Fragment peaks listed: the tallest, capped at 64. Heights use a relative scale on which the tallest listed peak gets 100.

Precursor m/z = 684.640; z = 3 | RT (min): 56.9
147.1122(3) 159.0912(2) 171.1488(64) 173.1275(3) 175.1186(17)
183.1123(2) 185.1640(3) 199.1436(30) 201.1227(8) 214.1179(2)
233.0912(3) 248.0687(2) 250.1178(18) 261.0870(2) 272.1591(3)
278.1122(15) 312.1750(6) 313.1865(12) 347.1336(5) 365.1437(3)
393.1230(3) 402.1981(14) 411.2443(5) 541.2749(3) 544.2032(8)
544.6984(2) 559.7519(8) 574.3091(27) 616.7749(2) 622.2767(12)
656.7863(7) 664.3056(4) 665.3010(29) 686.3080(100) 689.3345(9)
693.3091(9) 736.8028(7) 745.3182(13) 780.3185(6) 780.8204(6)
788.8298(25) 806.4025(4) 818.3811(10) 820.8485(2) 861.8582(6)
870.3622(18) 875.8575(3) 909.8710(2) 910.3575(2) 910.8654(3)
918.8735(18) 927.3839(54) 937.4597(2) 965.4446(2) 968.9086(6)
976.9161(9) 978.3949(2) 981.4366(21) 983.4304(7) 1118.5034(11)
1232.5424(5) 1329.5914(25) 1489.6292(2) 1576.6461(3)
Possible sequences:
1. VVNYSC(cam)PNHYEDYVHR	99%
PTMs: carbamidomethylation on C6 | Molecular formula: C90H126N26O28S | Monoisotopic mass: 2050.8956 Da | Cleavages seen: 15 of 15 | Observed mass: 2050.898 Da | Order not shown by the fragments: none
Peak annotations: 171.1488 is a2 | 175.1186 is y1 | 199.1436 is b2 | 214.1179 is internal-VN | 248.0687 is internal-SC(cam) | 250.1178 is internal-NY-CO | 278.1122 is internal-NY | 312.1750 is y2 | 313.1865 is b3 | 347.1336 is internal-NYS-H2O | 365.1437 is internal-NYS | 411.2443 is y3 | 559.7519 is y8++ | 574.3091 is y4 | 616.7749 is y9++ | 656.7863 is y10-NH3++ | 665.3010 is y10++ | 689.3345 is y5 | 736.8028 is y11-NH3++ | 745.3182 is y11++ | 780.3185 is y12-NH3++ | 780.8204 is y12-NH3++ M+1 | 788.8298 is y12++ | 818.3811 is y6 | 861.8582 is b14-H2O++ | 870.3622 is y13++ | 918.8735 is y14-NH3++ | 927.3839 is y14++ | 976.9161 is y15++ | 981.4366 is y7 | 1118.5034 is y8 | 1232.5424 is y9 | 1329.5914 is y10 | 1489.6292 is y11 | 1576.6461 is y12

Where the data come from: The sample was prepared from Homo sapiens. Recorded for this sample: strain: K562; treatment: none (nuclear proteome); extract: nuclear extract, FASP digest; method: label-free, SAX fractionation; fraction: SAX pH 6. Fragmentation type: HCD.